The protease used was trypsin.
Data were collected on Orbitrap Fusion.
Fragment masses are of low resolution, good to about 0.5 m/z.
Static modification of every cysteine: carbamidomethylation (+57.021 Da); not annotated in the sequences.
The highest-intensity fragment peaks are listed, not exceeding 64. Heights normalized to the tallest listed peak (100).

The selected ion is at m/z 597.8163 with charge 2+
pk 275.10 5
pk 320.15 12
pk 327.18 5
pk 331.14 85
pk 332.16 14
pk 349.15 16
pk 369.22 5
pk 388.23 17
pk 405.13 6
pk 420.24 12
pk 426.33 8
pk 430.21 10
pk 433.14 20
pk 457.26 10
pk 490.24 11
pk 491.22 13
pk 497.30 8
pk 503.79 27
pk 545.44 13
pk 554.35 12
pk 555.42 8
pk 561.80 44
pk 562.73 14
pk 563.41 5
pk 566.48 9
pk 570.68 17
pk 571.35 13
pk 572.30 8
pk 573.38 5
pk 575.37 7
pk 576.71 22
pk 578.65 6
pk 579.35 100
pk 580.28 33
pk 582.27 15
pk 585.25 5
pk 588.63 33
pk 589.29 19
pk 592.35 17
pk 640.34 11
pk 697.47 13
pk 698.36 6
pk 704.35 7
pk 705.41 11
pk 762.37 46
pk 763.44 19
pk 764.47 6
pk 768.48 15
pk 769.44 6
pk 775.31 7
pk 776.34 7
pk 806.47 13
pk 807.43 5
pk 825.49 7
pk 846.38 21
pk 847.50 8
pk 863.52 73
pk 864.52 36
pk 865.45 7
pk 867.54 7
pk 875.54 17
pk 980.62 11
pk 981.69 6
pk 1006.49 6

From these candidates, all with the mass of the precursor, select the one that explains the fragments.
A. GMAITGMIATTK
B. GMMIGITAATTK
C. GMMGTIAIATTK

It's B: GMMIGITAATTK. Count the b and y ions that match: 6 for A, 15 for B and 8 for C.

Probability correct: 0.99
Assigned peaks: [(331.14, "y3-H2O"), (762.37, "y8"), (588.63, "precursor-H2O++"), (503.79, "y10++"), (846.38, "b9"), (433.14, "b4"), (763.44, "y8 M+1"), (592.35, "y6"), (875.54, "y9"), (349.15, "y3"), (491.22, "y5"), (420.24, "y4"), (320.15, "b3"), (705.41, "y7"), (490.24, "b5"), (847.50, "b9 M+1"), (775.31, "b8"), (704.35, "b7"), (405.13, "a4"), (1006.49, "y10"), (585.25, "b6-H2O")]